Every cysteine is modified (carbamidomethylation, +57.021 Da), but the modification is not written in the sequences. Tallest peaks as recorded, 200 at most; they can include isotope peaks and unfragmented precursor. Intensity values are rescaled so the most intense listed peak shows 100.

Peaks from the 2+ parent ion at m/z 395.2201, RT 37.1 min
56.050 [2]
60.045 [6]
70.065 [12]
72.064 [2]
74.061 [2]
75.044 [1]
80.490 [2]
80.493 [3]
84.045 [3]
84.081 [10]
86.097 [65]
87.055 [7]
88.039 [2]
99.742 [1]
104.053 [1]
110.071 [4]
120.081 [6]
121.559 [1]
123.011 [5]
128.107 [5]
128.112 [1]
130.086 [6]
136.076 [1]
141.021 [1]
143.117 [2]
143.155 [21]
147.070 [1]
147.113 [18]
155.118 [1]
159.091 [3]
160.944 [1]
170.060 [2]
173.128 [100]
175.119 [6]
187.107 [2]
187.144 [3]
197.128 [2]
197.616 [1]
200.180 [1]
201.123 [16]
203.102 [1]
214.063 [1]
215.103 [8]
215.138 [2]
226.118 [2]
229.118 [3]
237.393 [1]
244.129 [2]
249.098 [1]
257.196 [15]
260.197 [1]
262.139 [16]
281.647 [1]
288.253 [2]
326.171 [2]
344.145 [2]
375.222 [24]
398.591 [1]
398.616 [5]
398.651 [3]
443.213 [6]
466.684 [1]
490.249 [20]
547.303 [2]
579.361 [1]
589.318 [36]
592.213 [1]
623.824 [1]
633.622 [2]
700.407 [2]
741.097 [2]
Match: SIVDLDK, very strong
Formula: C34H60N8O13 | Precursor error: -3.0 ppm | Bond coverage: 5 of 6 | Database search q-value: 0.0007 | Residues the ladder does not order: S1-I2
Explained peaks:
- 147.113: y1
- 262.139: y2
- 375.222: y3
- 490.249: y4
- 589.318: y5
- 201.123: b2
- 130.086: y1-NH3
- 244.129: y2-H2O
- 60.045: a1
- 173.128: a2
- 187.107: internal VD-CO
- 215.103: internal VD
- 229.118: internal DL
- 344.145: internal DLD
- 443.213: internal VDLD
- 84.081: Imm-K-NH3
- 86.097: Imm-L/I
- 88.039: Imm-D

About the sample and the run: Material from Schistosoma mansoni was analysed. Reanalysis of shotgun proteomics data from dissected esophageal fragments of adult Schistosoma mansoni worms, aimed at characterising esophageal gland proteins (such as MEG proteins) as potential vaccine antigens. The original design compared esophageal fragments with the posterior male body as a reference proteome. Cleaved with trypsin. Acquired on Q Exactive HF.